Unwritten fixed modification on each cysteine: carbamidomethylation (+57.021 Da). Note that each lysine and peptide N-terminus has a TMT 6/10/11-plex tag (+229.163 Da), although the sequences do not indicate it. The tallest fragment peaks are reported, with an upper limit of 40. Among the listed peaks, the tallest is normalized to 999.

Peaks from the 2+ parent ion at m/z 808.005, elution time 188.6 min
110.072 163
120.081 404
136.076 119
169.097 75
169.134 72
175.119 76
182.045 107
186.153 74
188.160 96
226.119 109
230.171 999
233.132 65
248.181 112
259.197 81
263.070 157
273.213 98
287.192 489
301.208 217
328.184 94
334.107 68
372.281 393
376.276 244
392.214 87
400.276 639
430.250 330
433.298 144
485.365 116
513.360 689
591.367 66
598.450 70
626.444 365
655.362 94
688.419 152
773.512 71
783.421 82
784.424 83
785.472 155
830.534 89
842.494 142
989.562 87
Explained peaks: 376.276 y1 +K, 433.298 y2 +G, 591.367 y4 +GT, 688.419 y5 +P, 785.472 y6 +P, 842.494 y7 +G, 989.562 y8 +F, 287.192 b1 +G, 400.276 b2 +I, 513.360 b3 +L, 626.444 b4 +L, 773.512 b5 +F, 830.534 b6 +G, 259.197 a1, 372.281 a2, 485.365 a3, 598.450 a4, 120.081 imm F, 230.171 cleaved tag
Suggested sequence: GILLFGPPGTGK
How sure: very high, 98%
Monoisotopic mass: 1613.9911 Da
Matched intensity: 69%

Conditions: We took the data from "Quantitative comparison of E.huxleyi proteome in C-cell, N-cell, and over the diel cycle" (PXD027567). Taxonomy: Emiliania huxleyi. The proteins had been digested by trypsin. Instrument: Q Exactive HF (fragmentation by HCD).